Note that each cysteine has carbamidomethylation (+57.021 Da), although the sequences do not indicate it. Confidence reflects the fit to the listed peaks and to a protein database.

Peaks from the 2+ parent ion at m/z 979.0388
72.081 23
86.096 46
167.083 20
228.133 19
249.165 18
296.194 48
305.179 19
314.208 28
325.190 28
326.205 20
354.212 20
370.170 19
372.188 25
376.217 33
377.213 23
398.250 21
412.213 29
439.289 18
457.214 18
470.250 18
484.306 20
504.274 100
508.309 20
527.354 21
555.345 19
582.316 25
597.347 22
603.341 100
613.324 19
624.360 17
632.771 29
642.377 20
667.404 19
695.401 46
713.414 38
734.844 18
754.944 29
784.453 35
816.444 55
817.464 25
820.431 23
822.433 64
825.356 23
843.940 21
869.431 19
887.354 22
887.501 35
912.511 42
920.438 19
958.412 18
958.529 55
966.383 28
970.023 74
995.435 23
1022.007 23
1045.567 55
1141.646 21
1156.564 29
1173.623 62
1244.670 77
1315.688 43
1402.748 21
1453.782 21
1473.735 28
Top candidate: LSLVAASAAQSAANVVQAGTK (confidence 99%)
Modified residues: none
Error: -0.5 ppm
Share of listed intensity explained: 62%
Precursor neutral mass: 1956.063 Da
Fragment ions: 72.08: imm(V), 86.10: imm(L/I), 228.13: int VQ, 296.19: b_3-H2O, 305.18: y_3, 314.21: b_3, 376.22: y_4, 484.31: b_5, 504.27: y_5, 527.35: a_6, 555.35: b_6, 603.34: y_6, 624.36: b_7-H2O, 642.38: b_7, 695.40: b_8-H2O, 713.41: b_8, 784.45: b_9, 816.44: y_8, 822.43: y_18^2, 887.50: y_9, 912.51: b_10, 958.53: y_10, 970.02: p-H2O^2, 1045.57: y_11, 1173.62: y_12, 1244.67: y_13, 1315.69: y_14, 1453.78: b_16, 1473.74: y_16

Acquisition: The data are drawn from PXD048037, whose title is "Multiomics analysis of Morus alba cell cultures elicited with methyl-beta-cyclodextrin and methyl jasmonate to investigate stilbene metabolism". This one is from Morus alba. Recorded for this sample: material: suspension culture cells; extract: total protein, phenol extraction, tryptic digest. Digest: trypsin. The peptide ions were fragmented by CID; the mass spectrometer was 6550 iFunnel Q-TOF LC/MS.